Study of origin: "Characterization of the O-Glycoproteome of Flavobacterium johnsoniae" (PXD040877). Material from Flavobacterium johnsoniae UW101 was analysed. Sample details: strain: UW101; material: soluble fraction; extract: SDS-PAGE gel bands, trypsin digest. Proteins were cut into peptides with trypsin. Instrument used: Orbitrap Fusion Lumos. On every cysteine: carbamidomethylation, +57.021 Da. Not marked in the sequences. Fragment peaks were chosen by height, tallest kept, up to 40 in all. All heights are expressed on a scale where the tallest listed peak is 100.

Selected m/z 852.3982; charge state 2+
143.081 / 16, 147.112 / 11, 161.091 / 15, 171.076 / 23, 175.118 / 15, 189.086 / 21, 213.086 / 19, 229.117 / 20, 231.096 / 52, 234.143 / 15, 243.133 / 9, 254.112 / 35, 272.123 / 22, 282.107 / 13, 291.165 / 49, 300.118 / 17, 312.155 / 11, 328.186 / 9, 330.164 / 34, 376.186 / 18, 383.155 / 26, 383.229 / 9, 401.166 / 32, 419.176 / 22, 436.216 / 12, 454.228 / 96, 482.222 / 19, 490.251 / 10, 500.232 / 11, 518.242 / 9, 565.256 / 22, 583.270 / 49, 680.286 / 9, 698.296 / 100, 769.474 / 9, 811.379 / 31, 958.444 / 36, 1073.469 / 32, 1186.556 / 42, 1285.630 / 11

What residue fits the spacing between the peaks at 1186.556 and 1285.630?
A gap of 99.074 fits valine (V), residue mass 99.068.

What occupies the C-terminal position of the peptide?
Lysine, i.e. K.

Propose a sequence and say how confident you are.
TSTEVLDFLN(deam)EYGSK - confident

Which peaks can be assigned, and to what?
147.112 -> y1 | 161.091 -> a2 | 171.076 -> b2-H2O | 189.086 -> b2 | 213.086 -> internal TE-H2O | 229.117 -> internal EV | 231.096 -> internal TE | 234.143 -> y2 | 272.123 -> b3-H2O | 291.165 -> y3 | 312.155 -> internal TEV-H2O | 328.186 -> internal VLD | 330.164 -> internal TEV | 376.186 -> internal LDF | 401.166 -> b4-H2O | 419.176 -> b4 | 436.216 -> y4-H2O | 454.228 -> y4 | 490.251 -> a5 | 500.232 -> b5-H2O | 518.242 -> b5 | 565.256 -> y5-H2O | 583.270 -> y5 | 680.286 -> y6-H2O | 698.296 -> y6 | 811.379 -> y7 | 958.444 -> y8 | 1073.469 -> y9 | 1186.556 -> y10 | 1285.630 -> y11

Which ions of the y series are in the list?
y1, y2, y3, y4, y5, y6, y7, y8, y9, y10 and y11.